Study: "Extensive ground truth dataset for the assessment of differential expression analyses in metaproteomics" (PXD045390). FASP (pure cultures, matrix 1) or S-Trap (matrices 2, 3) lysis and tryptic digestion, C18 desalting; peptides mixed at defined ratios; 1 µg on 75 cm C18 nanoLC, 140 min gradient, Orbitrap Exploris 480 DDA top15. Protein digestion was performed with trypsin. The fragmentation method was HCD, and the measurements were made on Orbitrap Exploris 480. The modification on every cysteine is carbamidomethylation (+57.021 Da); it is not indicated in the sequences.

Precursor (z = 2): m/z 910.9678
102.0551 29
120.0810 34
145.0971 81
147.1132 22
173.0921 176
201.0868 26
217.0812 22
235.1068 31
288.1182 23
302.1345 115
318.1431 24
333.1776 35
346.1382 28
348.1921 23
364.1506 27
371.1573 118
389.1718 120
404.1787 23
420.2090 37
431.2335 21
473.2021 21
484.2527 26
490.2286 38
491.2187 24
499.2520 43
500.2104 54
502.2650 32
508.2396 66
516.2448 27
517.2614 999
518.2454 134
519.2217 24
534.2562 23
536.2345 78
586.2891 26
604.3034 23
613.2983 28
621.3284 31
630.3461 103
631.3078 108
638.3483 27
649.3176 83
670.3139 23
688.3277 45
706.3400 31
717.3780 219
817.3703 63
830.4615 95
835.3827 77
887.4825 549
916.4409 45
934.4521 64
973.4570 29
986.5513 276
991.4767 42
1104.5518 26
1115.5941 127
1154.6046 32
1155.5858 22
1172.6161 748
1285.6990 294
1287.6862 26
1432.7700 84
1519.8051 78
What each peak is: 517.2614 y5, 1172.6161 y12, 887.4825 y9, 1285.6990 y13, 986.5513 y10, 717.3780 y7, 173.0921 b2, 1115.5941 y11, 371.1573 b4-H2O, 302.1345 b3, 631.3078 b6-H2O, 630.3461 y6, 830.4615 y8, 1432.7700 y14, 649.3176 b6, 145.0971 a2, 536.2345 b5, 1519.8051 y15, 835.3827 b8, 508.2396 a5, 934.4521 b9, 817.3703 b8-H2O, 916.4409 b9-H2O, 688.3277 b7-H2O, 499.2520 y5-H2O, 991.4767 b10, 420.2090 y4, 333.1776 y3, 120.0810 immonium F, 1154.6046 y12-H2O, 235.1068 SF internal, 706.3400 b7, 621.3284 a6, 973.4570 b10-H2O, 102.0551 immonium E, 346.1382 ESF-H2O internal, 364.1506 ESF internal, 1104.5518 b11, 201.0868 AE internal, 288.1182 AES internal, 348.1921 SFL internal, 147.1132 y1, 1155.5858 y12-NH3, 217.0812 ES internal
Assignment: TAESFLGEVGLSIPSGEK (confidence 0.99)
Modifications: none
Monoisotopic mass: 1819.9204 Da
Precursor error: +0.4 ppm
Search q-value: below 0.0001
Observed mass: 1819.921 Da
Order not shown by the fragments: T1-A2, G16-E17